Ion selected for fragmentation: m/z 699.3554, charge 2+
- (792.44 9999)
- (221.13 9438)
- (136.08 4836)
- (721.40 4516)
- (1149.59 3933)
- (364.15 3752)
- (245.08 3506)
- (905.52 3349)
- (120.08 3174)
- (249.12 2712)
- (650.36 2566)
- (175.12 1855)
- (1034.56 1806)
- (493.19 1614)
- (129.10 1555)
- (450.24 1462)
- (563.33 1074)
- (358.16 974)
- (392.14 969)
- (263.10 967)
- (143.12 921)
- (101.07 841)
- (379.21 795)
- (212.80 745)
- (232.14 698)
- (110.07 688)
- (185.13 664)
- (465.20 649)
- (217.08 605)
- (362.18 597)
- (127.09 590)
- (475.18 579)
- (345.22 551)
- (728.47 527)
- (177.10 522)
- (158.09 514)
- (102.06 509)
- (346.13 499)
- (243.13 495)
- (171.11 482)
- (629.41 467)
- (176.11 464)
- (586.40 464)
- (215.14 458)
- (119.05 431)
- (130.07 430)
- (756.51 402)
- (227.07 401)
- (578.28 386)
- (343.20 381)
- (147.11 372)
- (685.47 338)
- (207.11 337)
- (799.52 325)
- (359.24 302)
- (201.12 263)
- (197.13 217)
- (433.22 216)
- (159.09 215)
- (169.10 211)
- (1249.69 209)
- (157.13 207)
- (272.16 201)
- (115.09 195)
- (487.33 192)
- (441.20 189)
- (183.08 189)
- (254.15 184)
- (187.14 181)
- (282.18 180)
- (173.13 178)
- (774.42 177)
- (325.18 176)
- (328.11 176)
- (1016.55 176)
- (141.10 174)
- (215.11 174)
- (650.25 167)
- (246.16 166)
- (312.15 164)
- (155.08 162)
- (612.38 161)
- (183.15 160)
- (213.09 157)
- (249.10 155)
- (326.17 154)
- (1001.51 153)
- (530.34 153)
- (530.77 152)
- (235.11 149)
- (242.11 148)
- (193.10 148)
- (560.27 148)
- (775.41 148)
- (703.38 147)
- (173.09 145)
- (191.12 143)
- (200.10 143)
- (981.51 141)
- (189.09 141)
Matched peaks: 102.06 Imm-E, 120.08 Imm-F, 157.13 int IA-CO, 158.09 y1-NH3, 173.13 int SI-CO, 175.12 y1, 185.13 int IA, 201.12 int SI, 215.11 y2-NH3, 215.14 int EI-CO, 217.08 int DE-CO, 221.13 a2, 227.07 int DE-H2O, 232.14 y2, 235.11 int FD-CO, 243.13 int EI, 245.08 int DE, 249.12 b2, 254.15 int ASI-H2O, 263.10 int FD, 272.16 int ASI, 343.20 int IAAS, 358.16 int DEI, 362.18 y3-NH3, 364.15 b3, 379.21 y3, 392.14 int FDE, 433.22 y4-NH3, 450.24 y4, 465.20 a4, 475.18 b4-H2O, 493.19 b4, 563.33 y5, 650.36 y6, 703.38 y7-H2O, 721.40 y7, 774.42 y8-H2O, 775.41 y8-NH3, 792.44 y8, 905.52 y9, 1016.55 y10-H2O, 1034.56 y10, 1149.59 y11
Possible sequences:
1) TFDEIAASIAFGR (very high, 99%)
Elemental formula: C63H96N16O20; Monoisotopic mass: 1396.6987 Da; Error: -1.7 ppm; Matched intensity: 74%; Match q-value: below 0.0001; Protein: Major facilitator superfamily (MFS) profile domain-containing protein (DPMN_092020, A0A9D4R0J4); Residues: 529-541; Organism: Dreissena polymorpha; Order not shown by the fragments: T1-F2

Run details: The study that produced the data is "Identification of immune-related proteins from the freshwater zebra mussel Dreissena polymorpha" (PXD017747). Taxonomy: Dreissena polymorpha. Proteins were cut into peptides with trypsin. The measurements were made on Q Exactive HF.